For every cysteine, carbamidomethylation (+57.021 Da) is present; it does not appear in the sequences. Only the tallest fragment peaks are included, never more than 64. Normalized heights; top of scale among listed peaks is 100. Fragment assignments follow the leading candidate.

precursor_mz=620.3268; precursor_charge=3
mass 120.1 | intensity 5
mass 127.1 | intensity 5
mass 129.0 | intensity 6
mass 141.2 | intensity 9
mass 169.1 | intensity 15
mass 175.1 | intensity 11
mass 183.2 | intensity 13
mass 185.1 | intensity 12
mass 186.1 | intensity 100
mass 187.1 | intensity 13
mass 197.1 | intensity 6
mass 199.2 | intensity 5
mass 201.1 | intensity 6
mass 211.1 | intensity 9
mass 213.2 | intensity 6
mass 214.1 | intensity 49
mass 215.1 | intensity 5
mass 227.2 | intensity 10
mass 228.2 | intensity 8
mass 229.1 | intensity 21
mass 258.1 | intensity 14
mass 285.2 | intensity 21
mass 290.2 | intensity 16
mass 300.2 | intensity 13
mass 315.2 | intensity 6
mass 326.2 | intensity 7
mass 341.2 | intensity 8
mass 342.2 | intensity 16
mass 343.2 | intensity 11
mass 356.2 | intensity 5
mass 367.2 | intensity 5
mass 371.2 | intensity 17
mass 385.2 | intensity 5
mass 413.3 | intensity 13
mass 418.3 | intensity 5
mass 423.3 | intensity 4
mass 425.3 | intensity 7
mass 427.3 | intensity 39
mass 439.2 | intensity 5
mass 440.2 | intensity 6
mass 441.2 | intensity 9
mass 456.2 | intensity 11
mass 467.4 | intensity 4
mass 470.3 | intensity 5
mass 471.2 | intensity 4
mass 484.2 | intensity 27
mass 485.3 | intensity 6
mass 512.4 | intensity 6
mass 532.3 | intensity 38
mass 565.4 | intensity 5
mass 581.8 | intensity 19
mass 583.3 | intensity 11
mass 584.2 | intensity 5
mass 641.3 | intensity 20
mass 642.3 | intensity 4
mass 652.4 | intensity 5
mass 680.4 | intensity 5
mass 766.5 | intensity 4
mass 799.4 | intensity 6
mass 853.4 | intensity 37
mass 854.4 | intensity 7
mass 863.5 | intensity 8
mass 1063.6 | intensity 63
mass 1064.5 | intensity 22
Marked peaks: 175.1: y1+, 290.2: y2+, 641.3: y5+, 853.4: y7+, 427.3: y7++, 484.2: y8++, 1063.6: y9+, 532.3: y9++, 581.8: y10++, 214.1: b2+, 285.2: b3+, 356.2: b4+, 471.2: b5+, 197.1: b2-NH3+, 680.4: b7-NH3+, 186.1: a2+, 642.3: y5+ isotope, 854.4: y7+ isotope, 1064.5: y9+ isotope
Shortlist:
#1 NVAADLLVPLPDHVDDR, high, 99%
Modified residues: none | Calculated mass: 1857.9585 Da | Matched intensity: 57% | Bond coverage: 11 of 16 | Neutral mass: 1857.959 Da | Order taken from the database: N1-V2, P11-D12, H13-D15

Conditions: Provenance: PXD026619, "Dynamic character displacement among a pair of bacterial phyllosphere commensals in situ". The study covers Rhizobium sp. Leaf68 and Sphingomonas sp. Leaf257. Cleavage enzyme: trypsin. MS2 spectra: HCD, acquired on Orbitrap Fusion. Fragments were measured at unit resolution, so match them within 0.5 m/z.